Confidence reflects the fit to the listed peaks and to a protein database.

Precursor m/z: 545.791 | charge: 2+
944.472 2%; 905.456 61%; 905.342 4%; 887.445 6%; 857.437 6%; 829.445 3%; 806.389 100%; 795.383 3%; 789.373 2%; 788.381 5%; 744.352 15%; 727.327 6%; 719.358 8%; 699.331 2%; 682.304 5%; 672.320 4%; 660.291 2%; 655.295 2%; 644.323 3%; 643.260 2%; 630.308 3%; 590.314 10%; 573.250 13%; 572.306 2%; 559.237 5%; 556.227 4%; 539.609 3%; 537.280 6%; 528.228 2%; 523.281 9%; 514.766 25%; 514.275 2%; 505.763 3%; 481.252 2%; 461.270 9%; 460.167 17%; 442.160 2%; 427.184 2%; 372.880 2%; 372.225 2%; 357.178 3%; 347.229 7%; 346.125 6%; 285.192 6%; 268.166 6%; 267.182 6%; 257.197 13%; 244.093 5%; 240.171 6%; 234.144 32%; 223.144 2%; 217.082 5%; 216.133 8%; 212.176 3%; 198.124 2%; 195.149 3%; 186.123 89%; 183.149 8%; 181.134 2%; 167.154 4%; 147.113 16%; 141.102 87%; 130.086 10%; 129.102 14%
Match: [+57.0215]-KVSEENISK (0.60); else K[+57.0215]VSEENISK (0.25)
Same sequence; the site is what is uncertain.
Fragment assignments, taking the likeliest candidate:
- y1-H2O, 129.10
- y1-NH3, 130.09
- y1, 147.11
- b1, 186.12
- y2-H2O, 216.13
- int SE, 217.08
- y2, 234.14
- int EN, 244.09
- a2, 257.20
- b2-H2O, 267.18
- b2-NH3, 268.17
- b2, 285.19
- int SEE, 346.13
- y3, 347.23
- int ENI, 357.18
- b3, 372.23
- int SEEN, 460.17
- y4, 461.27
- prec-NH3^2, 537.28
- y5-H2O, 572.31
- y5, 590.31
- b5, 630.31
- y6, 719.36
- b6-NH3, 727.33
- b6, 744.35
- y7-H2O, 788.38
- y7, 806.39
- a7, 829.45
- b7, 857.44
- y8-H2O, 887.45
- y8, 905.46
- b8, 944.47

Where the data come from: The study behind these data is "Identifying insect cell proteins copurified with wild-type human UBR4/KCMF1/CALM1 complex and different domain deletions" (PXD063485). The analysed material came from Trichoplusia ni. Conditions of this sample: strain: High Five cells; material: purified recombinant human UBR4/KCMF1/CALM1 complex with copurified insect proteins; extract: HisTrap affinity and size-exclusion purification. Protein digestion was performed with trypsin. MS instrument: Orbitrap Exploris 480 | fragmentation: HCD.